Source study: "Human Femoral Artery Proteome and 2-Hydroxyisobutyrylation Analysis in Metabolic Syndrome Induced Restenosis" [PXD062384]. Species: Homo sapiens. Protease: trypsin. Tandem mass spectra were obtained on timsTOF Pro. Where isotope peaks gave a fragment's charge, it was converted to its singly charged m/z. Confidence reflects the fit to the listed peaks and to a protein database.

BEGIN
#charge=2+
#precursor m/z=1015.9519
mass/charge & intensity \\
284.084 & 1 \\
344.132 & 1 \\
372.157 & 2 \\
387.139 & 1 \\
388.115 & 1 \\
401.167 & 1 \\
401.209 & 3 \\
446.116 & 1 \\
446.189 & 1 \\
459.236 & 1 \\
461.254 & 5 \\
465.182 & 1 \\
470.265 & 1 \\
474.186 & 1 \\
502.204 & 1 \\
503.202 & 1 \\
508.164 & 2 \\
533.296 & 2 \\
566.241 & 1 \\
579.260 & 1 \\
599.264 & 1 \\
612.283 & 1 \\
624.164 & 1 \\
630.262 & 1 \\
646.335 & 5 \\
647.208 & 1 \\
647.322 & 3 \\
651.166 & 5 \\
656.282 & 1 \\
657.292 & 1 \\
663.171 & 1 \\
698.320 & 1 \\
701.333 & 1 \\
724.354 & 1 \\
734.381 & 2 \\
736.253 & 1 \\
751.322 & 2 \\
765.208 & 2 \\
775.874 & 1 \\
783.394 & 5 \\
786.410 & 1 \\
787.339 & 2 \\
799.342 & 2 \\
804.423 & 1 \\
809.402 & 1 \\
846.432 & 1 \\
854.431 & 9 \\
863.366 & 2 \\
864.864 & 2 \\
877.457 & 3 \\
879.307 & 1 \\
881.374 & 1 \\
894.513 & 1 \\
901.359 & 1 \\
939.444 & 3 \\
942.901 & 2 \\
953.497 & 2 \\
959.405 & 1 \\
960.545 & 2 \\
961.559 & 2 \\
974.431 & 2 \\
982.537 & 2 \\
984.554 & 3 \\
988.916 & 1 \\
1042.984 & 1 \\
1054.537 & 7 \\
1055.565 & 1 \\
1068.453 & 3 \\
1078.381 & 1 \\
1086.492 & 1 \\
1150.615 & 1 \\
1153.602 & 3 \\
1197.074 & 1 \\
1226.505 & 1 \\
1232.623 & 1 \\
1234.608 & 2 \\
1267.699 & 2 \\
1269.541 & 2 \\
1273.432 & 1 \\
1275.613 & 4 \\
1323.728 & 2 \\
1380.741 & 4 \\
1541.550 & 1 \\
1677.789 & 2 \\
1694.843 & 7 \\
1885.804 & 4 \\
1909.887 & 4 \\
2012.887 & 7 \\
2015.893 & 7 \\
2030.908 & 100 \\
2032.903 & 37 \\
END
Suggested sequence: C(cys)GGPGC(cam)GGLVTVAHNAWQK
Confidence: 0.80
Measured neutral mass: 2029.889 Da
Marked peaks: 461.254 [y3], 646.335 [y5], 783.394 [y6], 854.431 [y7], 953.497 [y8], 1054.537 [y9], 1153.602 [y10], 1323.728 [y12], 1380.741 [y13], 1694.843 [y16], 651.166 [b6], 765.208 [b8], 942.901 [b18^2+], 1677.789 [y16-NH3], 2030.908 [parent]